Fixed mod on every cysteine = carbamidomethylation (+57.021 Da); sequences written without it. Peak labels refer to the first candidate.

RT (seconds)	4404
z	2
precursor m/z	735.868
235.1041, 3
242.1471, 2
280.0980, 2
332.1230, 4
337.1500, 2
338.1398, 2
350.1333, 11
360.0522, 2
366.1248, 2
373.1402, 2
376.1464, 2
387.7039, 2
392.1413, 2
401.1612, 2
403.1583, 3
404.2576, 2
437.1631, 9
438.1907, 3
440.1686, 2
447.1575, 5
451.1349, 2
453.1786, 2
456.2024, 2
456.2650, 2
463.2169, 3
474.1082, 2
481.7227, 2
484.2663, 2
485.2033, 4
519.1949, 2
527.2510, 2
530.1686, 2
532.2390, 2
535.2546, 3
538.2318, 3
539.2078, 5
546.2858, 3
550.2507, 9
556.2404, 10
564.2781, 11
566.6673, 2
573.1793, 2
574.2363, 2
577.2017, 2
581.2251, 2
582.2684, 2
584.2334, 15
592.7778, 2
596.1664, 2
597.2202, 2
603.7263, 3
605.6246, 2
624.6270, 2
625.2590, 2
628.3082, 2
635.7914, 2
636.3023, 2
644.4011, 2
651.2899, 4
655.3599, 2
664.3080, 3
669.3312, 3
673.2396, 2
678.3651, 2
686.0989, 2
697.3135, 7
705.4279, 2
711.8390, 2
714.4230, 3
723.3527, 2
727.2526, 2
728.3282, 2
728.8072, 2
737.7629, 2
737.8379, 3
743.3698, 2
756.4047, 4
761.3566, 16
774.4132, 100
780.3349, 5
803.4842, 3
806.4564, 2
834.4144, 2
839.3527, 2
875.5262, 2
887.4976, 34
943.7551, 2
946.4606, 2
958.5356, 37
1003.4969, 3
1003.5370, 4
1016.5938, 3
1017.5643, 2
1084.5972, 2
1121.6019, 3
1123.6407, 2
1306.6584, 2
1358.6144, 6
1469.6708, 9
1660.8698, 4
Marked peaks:
mz,ion
564.28,y5
774.41,y7
887.50,y8
958.54,y9
1121.60,y10
235.10,b2
350.13,b3
584.23,b5
697.31,b6
756.40,y7-H2O
332.12,b3-H2O
556.24,a5
366.12,internal SDY
437.16,internal SDYA
463.22,internal DYAL
628.31,internal PICLGS
Interpretation: FSDYALPICLGSK
Reliability: 99%
Not ruled out: n/a
Modifications: only the fixed ones | Formula: C67H103N15O20S | Calculated mass: 1469.7225 Da | Cleavages seen: 6 of 12 | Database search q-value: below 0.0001 | Precursor neutral mass: 1469.721 Da | Order taken from the database: F1-S2, P7-I8, C9-K13

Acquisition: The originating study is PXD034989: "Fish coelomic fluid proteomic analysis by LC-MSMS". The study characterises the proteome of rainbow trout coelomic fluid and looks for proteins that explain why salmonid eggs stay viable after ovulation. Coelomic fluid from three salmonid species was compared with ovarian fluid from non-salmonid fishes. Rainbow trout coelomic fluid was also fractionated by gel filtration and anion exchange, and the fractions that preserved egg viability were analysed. enzyme=trypsin. The mass spectrometer was timsTOF Pro.